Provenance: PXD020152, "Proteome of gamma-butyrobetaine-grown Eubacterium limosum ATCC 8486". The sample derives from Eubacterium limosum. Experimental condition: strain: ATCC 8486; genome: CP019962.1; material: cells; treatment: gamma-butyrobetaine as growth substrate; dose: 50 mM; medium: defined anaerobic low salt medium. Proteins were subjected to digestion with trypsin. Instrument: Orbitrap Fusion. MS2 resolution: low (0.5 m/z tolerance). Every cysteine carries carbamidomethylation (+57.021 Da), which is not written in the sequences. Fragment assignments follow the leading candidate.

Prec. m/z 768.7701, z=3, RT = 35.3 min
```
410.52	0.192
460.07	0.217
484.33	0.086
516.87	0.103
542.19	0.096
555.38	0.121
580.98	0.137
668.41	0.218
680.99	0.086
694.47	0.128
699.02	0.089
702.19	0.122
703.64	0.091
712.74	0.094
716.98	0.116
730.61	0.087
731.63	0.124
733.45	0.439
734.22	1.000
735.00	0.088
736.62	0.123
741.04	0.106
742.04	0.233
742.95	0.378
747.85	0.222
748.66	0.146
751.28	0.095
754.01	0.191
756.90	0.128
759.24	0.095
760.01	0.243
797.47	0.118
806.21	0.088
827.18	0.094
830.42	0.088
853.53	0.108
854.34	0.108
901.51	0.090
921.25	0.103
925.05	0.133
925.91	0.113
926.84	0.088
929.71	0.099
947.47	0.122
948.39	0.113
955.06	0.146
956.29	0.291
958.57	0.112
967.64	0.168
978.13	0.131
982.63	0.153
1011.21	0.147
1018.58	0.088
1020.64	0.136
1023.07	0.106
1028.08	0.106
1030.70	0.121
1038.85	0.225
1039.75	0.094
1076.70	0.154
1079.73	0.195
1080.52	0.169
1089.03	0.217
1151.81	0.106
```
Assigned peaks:
ion	m/z
y4	484.33
y5	555.38
y6	668.41
y9	967.64
y11	1151.81
y15++	797.47
y18++	925.05
y19++	982.63
b20++	1023.07
b21++ or y21-H2O++	1079.73
Best hit: KVIDAALENQAAIDALIASHLK
P(correct): 0.99
Monoisotopic mass: 2303.2849 Da | Bonds covered: 9 of 21 | Organism: Eubacterium limosum | Residues the ladder does not order: K1-I3, A5-L7, E8-A11, A12-I13, D14-L16, S19-H20, L21-K22